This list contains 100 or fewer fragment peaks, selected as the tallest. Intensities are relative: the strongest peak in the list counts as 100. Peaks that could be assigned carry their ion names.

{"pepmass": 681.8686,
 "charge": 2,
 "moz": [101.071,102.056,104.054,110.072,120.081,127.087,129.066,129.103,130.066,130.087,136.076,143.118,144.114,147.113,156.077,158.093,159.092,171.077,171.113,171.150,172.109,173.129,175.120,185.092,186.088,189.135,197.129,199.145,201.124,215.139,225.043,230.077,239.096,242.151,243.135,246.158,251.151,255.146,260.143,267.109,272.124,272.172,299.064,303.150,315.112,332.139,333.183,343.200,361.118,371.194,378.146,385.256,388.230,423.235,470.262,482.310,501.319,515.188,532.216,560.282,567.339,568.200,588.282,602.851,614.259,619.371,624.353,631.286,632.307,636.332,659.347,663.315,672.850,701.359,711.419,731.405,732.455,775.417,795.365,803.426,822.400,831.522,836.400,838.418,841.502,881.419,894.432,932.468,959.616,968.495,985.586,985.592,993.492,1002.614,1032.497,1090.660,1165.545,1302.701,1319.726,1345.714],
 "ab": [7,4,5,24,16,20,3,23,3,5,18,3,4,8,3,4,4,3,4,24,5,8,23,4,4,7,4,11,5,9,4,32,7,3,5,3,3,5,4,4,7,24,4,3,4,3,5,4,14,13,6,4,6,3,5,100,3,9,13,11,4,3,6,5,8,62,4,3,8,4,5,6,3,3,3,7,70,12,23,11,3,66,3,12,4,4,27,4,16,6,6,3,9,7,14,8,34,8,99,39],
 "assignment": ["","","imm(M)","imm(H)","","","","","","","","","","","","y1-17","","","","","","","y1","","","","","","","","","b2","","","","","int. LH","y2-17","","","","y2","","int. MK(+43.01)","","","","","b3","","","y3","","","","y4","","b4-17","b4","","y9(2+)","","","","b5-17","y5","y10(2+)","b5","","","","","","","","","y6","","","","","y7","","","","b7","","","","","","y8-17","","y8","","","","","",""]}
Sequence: DNMK(+43.01)VLHPLPR (high, 90%)
Chemical formula: C59H99N19O16S; Monoisotopic mass: 1361.7238 Da; Precursor mass error: -0.8 ppm; Bonds covered: 10 of 10; Residues the ladder does not order: none

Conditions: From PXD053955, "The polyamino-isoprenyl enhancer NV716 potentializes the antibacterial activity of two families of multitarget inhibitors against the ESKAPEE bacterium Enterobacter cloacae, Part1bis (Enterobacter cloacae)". Taxonomy: Enterobacter cloacae. Sample details: strain: ATCC 23355; material: cell lysate; extract: streptavidin enrichment of click-labelled proteins. Cleaved with trypsin. Instrument: Q Exactive Plus. These are deconvoluted peaks, so an ion of higher charge, the precursor included, can appear at its 1+ m/z.